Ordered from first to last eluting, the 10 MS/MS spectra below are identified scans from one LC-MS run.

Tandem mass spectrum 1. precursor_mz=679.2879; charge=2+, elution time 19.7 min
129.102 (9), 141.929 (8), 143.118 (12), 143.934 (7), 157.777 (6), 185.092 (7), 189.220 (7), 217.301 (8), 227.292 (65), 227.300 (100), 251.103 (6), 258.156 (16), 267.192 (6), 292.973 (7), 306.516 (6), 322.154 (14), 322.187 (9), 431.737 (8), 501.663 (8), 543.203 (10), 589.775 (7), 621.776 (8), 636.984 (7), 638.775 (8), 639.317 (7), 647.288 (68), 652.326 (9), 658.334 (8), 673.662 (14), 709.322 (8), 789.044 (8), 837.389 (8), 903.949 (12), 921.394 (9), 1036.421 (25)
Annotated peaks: 322.154 is y(2) +M(ox)R, 621.776 is y(9)++, 921.394 is b(7), 1036.421 is b(8) +D, 258.156 is y(2)-CH4SO, 589.775 is y(9)-CH4SO++, 251.103 is a(2), 647.288 is precursor-CH4SO++
Candidate: DYEDLREDM(ox)R
Estimated confidence: fairly confident, 90%
Calculated mass: 1356.5616 Da
Intensity explained: 29%
Protein: Laminin subunit gamma-1 (LAMC1, P11047)
Neutral mass: 1356.561 Da

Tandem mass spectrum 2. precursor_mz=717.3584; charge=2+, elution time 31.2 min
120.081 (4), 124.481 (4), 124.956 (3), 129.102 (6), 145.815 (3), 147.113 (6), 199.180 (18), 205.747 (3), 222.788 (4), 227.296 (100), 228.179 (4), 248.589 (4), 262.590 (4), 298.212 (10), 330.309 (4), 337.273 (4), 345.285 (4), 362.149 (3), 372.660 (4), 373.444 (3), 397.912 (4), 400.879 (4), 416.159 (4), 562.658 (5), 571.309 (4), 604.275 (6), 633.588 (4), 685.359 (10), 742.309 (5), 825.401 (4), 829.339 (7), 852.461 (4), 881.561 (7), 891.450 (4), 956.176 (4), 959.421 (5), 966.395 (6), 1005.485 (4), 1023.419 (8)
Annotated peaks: 147.113 is y(1) +K, 742.309 is y(6), 829.339 is y(7) +S, 966.395 is y(8) +H, 1023.419 is y(9) +G, 604.275 is y(11)++ +AL, 298.212 is b(3) +IIA, 129.102 is y(1)-H2O, 959.421 is y(9)-CH4SO, 199.180 is a(2), 685.359 is precursor-CH4SO++, 120.081 is immonium F
Candidate: IIALGHSGFEM(ox)DK
Estimated confidence: confident, 99%
Calculated mass: 1432.7021 Da
Intensity explained: 31%
Protein: 5'-nucleotidase (NT5E, P21589)
Neutral mass: 1432.702 Da

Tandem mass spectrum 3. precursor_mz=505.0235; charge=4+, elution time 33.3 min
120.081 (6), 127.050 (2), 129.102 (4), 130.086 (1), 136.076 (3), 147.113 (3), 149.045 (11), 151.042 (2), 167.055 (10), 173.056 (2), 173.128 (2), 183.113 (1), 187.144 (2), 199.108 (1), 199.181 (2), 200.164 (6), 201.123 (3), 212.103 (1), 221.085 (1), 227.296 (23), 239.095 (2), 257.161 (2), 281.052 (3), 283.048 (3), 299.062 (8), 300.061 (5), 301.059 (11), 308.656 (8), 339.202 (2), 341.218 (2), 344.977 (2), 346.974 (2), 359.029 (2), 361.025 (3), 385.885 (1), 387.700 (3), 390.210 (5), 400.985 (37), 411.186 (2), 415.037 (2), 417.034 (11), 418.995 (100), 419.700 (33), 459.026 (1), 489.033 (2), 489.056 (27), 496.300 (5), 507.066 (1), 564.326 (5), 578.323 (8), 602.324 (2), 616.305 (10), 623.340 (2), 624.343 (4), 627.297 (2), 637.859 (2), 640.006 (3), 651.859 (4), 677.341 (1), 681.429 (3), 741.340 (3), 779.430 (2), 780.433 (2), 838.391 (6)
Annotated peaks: 390.210 is y(4), 616.305 is y(6) +PE, 308.656 is y(6)++, 640.006 is y(17)+++, 578.323 is b(10)++, 385.885 is b(10)+++, 651.859 is b(11)++ +F, 129.102 is a(2), 120.081 is immonium F
Candidate: VGLEHLRVNHFVPEAGSR
Estimated confidence: fairly confident, 90%
Calculated mass: 2016.0653 Da
Intensity explained: 11%
Protein: Collagen alpha-3(VI) chain (COL6A3, P12111)
Neutral mass: 2016.065 Da

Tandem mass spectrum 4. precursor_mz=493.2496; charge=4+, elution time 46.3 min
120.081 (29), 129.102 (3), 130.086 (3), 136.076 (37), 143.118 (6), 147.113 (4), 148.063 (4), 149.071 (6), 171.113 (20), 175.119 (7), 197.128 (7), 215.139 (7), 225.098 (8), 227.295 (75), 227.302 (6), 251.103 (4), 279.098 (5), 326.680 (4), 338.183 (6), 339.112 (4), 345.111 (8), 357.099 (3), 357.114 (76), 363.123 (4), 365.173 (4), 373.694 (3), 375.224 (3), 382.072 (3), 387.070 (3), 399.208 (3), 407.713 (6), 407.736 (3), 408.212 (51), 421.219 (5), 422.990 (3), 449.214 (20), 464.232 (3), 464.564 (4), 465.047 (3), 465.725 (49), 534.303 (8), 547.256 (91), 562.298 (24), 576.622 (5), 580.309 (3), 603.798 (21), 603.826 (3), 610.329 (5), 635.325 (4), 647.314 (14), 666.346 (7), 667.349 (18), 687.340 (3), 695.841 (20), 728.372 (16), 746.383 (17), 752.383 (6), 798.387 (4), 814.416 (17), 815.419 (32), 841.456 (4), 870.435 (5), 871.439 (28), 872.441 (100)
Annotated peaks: 175.119 is y(1) +R, 326.680 is y(5)++, 815.419 is y(6) +Y, 408.212 is y(6)++, 465.725 is y(7)++ +D, 547.256 is y(8)++ +Y, 365.173 is y(8)+++, 603.798 is y(9)++ +L, 647.314 is y(10)++ +S, 695.841 is y(11)++ +P, 464.232 is y(11)+++, 752.383 is y(12)++ +L, 576.622 is y(14)+++ +SH, 580.309 is b(5), 635.325 is y(5)-NH3, 798.387 is y(6)-NH3, 399.208 is y(6)-H2O++, 449.214 is b(4)-H2O, 562.298 is b(5)-H2O, 746.383 is b(7)-H2O, 373.694 is b(7)-H2O++, 215.139 is a(2), 225.098 is int(SH), 251.103 is int(YS), 279.098 is int(YD), 338.183 is int(LSH), 136.076 is immonium Y, 464.564 is y(11)+++ 13C
Candidate: ELSHLPSLYDYSAYRR
Estimated confidence: confident, 99%
Calculated mass: 1968.9694 Da
Intensity explained: 48%
Protein: Complement component C7 (C7, P10643)
Neutral mass: 1968.969 Da

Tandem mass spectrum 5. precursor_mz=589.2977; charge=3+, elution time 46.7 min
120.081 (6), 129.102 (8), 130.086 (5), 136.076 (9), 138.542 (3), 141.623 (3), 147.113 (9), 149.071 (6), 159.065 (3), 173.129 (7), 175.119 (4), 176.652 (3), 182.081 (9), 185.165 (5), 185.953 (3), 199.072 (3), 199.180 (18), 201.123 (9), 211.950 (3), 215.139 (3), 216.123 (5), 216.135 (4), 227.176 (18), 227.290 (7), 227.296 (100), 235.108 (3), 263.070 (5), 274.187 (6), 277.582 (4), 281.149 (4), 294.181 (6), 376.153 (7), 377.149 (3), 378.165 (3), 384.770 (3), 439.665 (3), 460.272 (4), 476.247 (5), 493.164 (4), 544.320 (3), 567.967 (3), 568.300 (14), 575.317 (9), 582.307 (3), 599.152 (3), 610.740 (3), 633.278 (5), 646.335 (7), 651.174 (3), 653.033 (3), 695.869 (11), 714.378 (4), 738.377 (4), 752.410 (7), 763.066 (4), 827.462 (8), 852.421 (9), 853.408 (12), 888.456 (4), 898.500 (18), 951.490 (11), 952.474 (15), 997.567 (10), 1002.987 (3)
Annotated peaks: 147.113 is y(1) +K, 294.181 is y(2) +F, 460.272 is y(7)++, 582.307 is y(9)++ +ED, 646.335 is y(10)++ +Q, 695.869 is y(11)++ +V, 752.410 is y(12)++ +L, 263.070 is b(2) +M(ox)D, 376.153 is b(3) +L, 129.102 is y(1)-H2O, 130.086 is y(1)-NH3, 199.072 is b(2)-CH4SO, 567.967 is precursor-CH4SO+++, 120.081 is immonium F
Candidate: M(ox)DLVQEDQRDLIFK
Estimated confidence: fairly confident, 90%
Calculated mass: 1764.8716 Da
Intensity explained: 17%
Neutral mass: 1764.871 Da

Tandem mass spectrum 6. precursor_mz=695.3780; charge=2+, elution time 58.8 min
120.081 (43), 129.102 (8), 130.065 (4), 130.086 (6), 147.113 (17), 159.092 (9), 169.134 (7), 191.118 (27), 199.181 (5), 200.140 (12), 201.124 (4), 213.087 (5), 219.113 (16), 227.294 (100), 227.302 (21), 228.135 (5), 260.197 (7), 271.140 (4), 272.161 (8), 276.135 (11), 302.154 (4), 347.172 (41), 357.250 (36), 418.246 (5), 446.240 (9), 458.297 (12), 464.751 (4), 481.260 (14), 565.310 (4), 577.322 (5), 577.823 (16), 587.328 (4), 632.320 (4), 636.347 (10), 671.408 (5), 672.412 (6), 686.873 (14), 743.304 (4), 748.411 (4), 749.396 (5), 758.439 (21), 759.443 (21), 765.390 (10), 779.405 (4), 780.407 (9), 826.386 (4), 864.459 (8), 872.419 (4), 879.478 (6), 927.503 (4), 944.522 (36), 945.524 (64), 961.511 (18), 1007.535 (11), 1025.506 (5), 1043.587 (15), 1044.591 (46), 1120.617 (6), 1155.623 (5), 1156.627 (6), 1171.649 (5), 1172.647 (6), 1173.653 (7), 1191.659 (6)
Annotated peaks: 147.113 is y(1) +K, 260.197 is y(2) +L, 357.250 is y(3) +P, 458.297 is y(4) +T, 671.408 is y(6) +NV, 758.439 is y(7) +S, 944.522 is y(8) +W, 1043.587 is y(9) +V, 1171.649 is y(10) +Q, 219.113 is b(2) +AF, 347.172 is b(3) +Q, 446.240 is b(4) +V, 632.320 is b(5) +W, 129.102 is y(1)-H2O, 130.086 is y(1)-NH3, 577.322 is y(10)-H2O++, 191.118 is a(2), 418.246 is a(4), 686.873 is precursor-NH3++, 200.140 is int(QV-CO), 201.124 is int(VT), 228.135 is int(QV), 276.135 is int(FQ), 120.081 is immonium F, 159.092 is immonium W, 1172.647 is y(10) 13C, 1173.653 is y(10) 13C2
Candidate: AFQVWSNVTPLK
Estimated confidence: confident, 99%
Calculated mass: 1388.7452 Da
Intensity explained: 45%
Protein: Macrophage metalloelastase (MMP12, P39900)
Neutral mass: 1388.741 Da

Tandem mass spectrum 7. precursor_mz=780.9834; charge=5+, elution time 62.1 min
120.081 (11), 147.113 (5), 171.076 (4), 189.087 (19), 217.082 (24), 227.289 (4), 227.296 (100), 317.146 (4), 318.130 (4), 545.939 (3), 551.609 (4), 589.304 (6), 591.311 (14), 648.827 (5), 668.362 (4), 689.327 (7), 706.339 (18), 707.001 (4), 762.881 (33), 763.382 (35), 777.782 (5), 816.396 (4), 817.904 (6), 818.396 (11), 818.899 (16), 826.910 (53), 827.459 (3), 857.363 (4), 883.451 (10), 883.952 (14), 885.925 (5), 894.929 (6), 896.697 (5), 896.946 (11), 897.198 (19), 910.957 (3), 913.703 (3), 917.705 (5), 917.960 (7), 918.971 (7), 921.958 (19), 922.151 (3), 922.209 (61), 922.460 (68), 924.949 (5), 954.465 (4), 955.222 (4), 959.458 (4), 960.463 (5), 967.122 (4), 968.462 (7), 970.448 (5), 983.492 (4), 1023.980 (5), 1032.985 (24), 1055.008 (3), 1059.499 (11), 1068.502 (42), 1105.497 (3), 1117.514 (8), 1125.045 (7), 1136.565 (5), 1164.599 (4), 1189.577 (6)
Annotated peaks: 147.113 is y(1) +K, 668.362 is y(6), 591.311 is y(10)++, 648.827 is y(11)++ +D, 706.339 is y(12)++ +D, 762.881 is y(13)++ +L, 826.910 is y(14)++ +Q, 551.609 is y(14)+++, 883.451 is y(15)++ +I, 589.304 is y(15)+++, 918.971 is y(16)++ +A, 983.492 is y(17)++ +E, 217.082 is b(2) +SE, 318.130 is b(3) +T, 894.929 is b(17)++, 968.462 is b(18)++ +F, 1032.985 is b(19)++ +E, 1068.502 is b(20)++ +A, 1125.045 is b(21)++ +I, 1164.599 is y(10)-NH3, 817.904 is y(14)-H2O++, 818.396 is y(14)-NH3++, 885.925 is b(17)-H2O++, 959.458 is b(18)-H2O++, 1023.980 is b(19)-H2O++, 1059.499 is b(20)-H2O++, 189.087 is a(2), 120.081 is immonium F, 763.382 is y(13)++ 13C, 818.899 is y(14)-NH3++ 13C, 883.952 is y(15)++ 13C
Candidate: SETGTRVGVVQYSHEGTFEAIQLDDERIDSLSSFK
Estimated confidence: fairly confident, 90%
Calculated mass: 3899.8814 Da
Intensity explained: 51%
Protein: Collagen alpha-2(VI) chain (COL6A2, P12110)
Neutral mass: 3899.881 Da

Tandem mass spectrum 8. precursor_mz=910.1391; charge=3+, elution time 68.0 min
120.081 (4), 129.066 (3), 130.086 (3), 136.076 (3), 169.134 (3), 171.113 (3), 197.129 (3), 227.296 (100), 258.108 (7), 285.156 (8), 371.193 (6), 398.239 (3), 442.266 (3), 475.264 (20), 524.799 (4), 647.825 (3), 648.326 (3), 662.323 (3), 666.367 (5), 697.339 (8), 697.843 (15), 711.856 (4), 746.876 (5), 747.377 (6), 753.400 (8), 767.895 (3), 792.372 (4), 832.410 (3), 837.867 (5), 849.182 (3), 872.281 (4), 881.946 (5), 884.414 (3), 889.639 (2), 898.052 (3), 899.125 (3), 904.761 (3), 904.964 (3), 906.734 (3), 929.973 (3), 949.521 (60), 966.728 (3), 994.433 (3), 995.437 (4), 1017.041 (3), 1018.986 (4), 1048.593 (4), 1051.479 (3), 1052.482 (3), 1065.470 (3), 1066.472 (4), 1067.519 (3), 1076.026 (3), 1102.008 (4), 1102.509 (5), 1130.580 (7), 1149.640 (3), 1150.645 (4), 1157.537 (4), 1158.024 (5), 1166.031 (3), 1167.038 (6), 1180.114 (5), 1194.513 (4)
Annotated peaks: 666.367 is y(6), 753.400 is y(7) +S, 949.521 is y(9) +PV, 475.264 is y(9)++, 1048.593 is y(10) +V, 524.799 is y(10)++, 1149.640 is y(11) +T, 129.066 is b(2) +GA, 258.108 is b(3) +E, 371.193 is b(4) +I, 697.339 is b(13)++, 746.876 is b(14)++ +V, 832.410 is b(16)-NH3++, 929.973 is b(18)-H2O++, 120.081 is immonium F, 747.377 is b(14)++ 13C, 1150.645 is y(11) 13C
Candidate: GAEIVADTFRDFAVSTVPVSGPSHLR
Estimated confidence: fairly confident, 90%
Calculated mass: 2727.3980 Da
Intensity explained: 36%
Protein: Putative hydrolase DDAH2 (DDAH2, O95865)
Neutral mass: 2727.395 Da

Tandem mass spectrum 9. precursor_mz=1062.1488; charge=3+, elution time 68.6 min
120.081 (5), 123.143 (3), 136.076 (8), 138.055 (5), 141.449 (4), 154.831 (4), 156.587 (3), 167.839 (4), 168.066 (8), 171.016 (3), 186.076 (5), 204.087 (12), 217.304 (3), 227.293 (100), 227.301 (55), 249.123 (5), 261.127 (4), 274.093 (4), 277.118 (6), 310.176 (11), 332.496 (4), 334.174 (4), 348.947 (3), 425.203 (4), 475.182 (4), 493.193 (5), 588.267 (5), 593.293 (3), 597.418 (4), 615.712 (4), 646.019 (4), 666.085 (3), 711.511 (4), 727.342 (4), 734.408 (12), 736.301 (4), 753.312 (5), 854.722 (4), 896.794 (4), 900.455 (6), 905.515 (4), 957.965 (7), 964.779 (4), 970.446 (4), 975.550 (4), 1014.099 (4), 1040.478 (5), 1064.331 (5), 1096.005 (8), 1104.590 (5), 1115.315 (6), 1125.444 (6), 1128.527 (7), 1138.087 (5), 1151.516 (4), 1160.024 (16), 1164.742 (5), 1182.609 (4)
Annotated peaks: 310.176 is y(2) +YK, 425.203 is y(3) +D, 734.408 is y(6) +PVL, 975.550 is y(9) +AGI, 1104.590 is y(10) +E, 1160.024 is y(20)++, 277.118 is b(2) +EF, 493.193 is b(4) +TD, 753.312 is b(6) +LM(ox), 1151.516 is y(20)-NH3++, 475.182 is b(4)-H2O, 588.267 is b(5)-H2O, 249.123 is a(2), 120.081 is immonium F, 136.076 is immonium Y
Candidate: EFTDLM(ox)IEM(ox)EDQTNDVHEAGIPVLDYK
Estimated confidence: fairly confident, 90%
Calculated mass: 3183.4264 Da
Intensity explained: 22%
Protein: Plexin-B2 (PLXNB2, O15031)
Neutral mass: 3183.425 Da

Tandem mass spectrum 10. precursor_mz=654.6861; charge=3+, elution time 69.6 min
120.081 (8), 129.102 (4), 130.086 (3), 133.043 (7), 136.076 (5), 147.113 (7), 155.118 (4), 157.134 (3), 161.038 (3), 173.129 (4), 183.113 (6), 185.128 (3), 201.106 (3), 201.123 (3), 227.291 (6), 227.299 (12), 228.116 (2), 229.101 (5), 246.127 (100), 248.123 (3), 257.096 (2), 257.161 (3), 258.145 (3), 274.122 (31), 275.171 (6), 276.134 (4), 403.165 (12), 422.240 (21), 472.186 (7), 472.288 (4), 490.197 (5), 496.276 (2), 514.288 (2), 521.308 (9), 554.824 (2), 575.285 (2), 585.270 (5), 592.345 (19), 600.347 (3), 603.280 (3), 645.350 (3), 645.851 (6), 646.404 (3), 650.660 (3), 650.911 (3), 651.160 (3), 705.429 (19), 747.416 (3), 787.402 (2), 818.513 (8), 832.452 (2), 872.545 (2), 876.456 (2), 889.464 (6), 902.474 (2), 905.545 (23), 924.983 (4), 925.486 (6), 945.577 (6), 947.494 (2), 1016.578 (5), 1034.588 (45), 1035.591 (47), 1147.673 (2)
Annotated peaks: 472.288 is y(4), 600.347 is y(5) +Q, 747.416 is y(6) +F, 876.456 is y(7) +E, 947.494 is y(8) +A, 889.464 is y(15)++, 924.983 is y(16)++ +A, 185.128 is b(2) +IA, 902.474 is b(8), 157.134 is a(2), 120.081 is immonium F, 925.486 is y(16)++ 13C
Candidate: IADEGRLFLAEFQSIPR
Estimated confidence: fairly confident, 90%
Calculated mass: 1961.0371 Da
Intensity explained: 9%
Protein: Receptor-type tyrosine-protein phosphatase C (PTPRC, P08575)
Neutral mass: 1961.036 Da

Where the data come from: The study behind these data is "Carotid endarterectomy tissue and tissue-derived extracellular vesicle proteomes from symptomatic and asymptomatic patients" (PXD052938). Organism: Homo sapiens. The protease used was trypsin. Instrument: Orbitrap Exploris 480, HCD.